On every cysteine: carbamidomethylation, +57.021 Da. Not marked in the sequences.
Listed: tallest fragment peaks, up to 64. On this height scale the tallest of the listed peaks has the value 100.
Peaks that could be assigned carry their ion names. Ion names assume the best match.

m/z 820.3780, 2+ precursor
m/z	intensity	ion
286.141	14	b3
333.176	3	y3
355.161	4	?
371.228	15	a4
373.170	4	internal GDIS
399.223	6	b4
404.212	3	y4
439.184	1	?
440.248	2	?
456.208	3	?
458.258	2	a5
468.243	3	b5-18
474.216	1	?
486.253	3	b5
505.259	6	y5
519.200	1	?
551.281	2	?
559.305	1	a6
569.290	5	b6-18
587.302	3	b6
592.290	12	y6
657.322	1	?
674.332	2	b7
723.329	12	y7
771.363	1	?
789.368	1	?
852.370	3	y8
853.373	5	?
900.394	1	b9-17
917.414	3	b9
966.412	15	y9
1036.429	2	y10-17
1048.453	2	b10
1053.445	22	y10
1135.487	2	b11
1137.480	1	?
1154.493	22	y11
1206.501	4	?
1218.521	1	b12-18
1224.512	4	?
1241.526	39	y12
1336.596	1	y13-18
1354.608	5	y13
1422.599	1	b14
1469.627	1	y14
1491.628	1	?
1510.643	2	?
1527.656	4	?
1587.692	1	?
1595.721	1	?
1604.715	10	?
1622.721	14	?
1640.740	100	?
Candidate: IGDISTSNEMSTADAK
Estimated probability: 99%
Other candidates: n/a
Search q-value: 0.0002 | Protein match: Uncharacterized protein YahO (yahO, P75694) | Position in protein: 40-55 | Taxon: Escherichia coli | Measured neutral mass: 1638.741 Da | Stretches of unproven order: I1-G2, A15-K16

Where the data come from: Source species: Escherichia coli. Conditions of this sample: run type: fraction series; extract: tryptic digest, SCX StageTip fractionation; fraction: SCX fraction 2. The digest was prepared with trypsin. The mass spectrometer was timsTOF Pro.